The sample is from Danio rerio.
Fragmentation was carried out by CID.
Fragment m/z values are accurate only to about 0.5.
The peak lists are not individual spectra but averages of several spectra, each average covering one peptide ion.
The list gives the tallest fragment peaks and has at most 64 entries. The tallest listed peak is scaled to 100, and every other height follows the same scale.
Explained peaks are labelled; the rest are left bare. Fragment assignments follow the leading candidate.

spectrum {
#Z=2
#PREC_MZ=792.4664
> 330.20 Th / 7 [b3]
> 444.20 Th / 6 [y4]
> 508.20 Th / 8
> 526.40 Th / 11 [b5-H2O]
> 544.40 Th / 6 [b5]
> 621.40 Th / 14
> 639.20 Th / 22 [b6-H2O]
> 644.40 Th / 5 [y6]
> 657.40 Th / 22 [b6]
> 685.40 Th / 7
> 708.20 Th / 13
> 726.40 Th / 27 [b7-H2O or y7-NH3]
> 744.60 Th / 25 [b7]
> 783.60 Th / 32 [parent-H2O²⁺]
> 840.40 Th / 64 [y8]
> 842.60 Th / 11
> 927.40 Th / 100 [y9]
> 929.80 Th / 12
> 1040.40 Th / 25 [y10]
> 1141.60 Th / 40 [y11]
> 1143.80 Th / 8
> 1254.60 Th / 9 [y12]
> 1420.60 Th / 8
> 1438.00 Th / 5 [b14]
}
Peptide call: SELITLSPVAEALLK
Probability: 99%
Modifications: none
Calculated monoisotopic mass: 1582.9182 Da
Share of listed intensity explained: 84%
Bonds covered: 8 of 14